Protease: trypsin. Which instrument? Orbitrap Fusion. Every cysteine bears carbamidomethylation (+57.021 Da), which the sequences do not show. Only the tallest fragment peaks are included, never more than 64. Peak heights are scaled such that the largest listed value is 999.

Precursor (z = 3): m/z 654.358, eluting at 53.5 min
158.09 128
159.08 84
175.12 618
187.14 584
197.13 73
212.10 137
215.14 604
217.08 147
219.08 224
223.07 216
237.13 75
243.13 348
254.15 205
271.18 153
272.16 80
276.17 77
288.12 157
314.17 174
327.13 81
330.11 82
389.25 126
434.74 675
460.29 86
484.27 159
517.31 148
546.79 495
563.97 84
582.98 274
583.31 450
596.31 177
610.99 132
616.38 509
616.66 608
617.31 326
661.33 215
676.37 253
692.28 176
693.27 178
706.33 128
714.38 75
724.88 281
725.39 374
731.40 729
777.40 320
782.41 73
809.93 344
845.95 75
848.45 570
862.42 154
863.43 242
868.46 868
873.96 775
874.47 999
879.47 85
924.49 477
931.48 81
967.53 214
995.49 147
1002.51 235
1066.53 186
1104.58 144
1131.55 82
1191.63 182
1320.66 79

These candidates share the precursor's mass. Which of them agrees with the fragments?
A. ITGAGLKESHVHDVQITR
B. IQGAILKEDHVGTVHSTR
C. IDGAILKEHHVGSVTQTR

Candidate A. A count of matched b and y ions gives 20 for A, 4 for B and 3 for C.

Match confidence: 99%
Matched peaks:
y16^2 13C 874.47
y7 868.46
y16^2 873.96
y6 731.40
y7^2 434.74
y1 175.12
y17^3 616.66
b2 215.14
a2 187.14
y5 616.38
y17^2 924.49
y16^3 13C 583.31
y12^2 13C 725.39
y14^2 809.93
y12^2 724.88
y16^3 582.98
y8 967.53
b3-H2O 254.15
y10 1191.63
y10^2 596.31
y8^2 484.27
y4 517.31
internal ES 217.08
y9 1104.58
y1-NH3 158.09
y3 389.25
internal TG 159.08
y15^3 563.97
b3 272.16
y11 1320.66
y2 276.17
internal HV 237.13
y6-NH3 714.38
b2-H2O 197.13